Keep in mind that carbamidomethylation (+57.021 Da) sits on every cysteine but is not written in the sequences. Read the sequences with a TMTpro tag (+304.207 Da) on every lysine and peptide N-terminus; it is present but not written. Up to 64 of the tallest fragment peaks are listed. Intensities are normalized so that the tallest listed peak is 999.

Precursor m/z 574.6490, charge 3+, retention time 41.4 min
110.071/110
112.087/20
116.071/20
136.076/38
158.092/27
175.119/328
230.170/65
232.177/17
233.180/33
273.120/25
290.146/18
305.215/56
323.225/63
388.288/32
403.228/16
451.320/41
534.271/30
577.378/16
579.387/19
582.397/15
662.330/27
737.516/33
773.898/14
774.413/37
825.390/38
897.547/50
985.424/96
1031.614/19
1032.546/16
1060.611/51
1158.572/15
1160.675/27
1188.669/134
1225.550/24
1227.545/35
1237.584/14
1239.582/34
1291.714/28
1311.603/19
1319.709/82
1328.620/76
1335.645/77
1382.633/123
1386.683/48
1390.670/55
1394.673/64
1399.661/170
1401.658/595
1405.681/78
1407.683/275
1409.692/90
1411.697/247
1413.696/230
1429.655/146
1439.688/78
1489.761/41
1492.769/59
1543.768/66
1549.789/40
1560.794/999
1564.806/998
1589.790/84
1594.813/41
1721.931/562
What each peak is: 175.119 [y1 +R], 290.146 [y2 +D], 403.228 [y3 +I], 534.271 [y4 +M], 662.330 [y5 +Q], 825.390 [y6 +Y], 985.424 [y7 +C], 737.516 [b1 +K], 897.547 [b2 +C], 1060.611 [b3 +Y], 1188.669 [b4 +Q], 1319.709 [b5 +M], 774.413 [b7^2 +ID], 158.092 [y1-17], 273.120 [y2-17], 1160.675 [a4], 1291.714 [a5], 1721.931 [precursor], 112.087 [imm. R-17], 136.076 [imm. Y], 305.215 [cleaved tag]
Candidates:
1. KCYQMIDR - 0.90
Modifications: only the fixed ones; Molecular formula: C62[13C]14H126N16[15N]4O20S2; Calculated monoisotopic mass: 1720.9250 Da; Precursor mass error: +0.1 ppm; Matched intensity: 25%; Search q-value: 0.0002; Observed mass: 1720.925 Da; Stretches of unproven order: none

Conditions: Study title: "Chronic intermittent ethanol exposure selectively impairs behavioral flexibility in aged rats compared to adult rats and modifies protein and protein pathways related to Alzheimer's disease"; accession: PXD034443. The sample comes from Rattus norvegicus. The sample: material: hippocampus; time: young adult (8 weeks old at start); tmt mix: ethanol gavage and water gavage rats; fraction: 10. Proteolysis: trypsin. Tandem mass spectra were obtained on Q Exactive HF.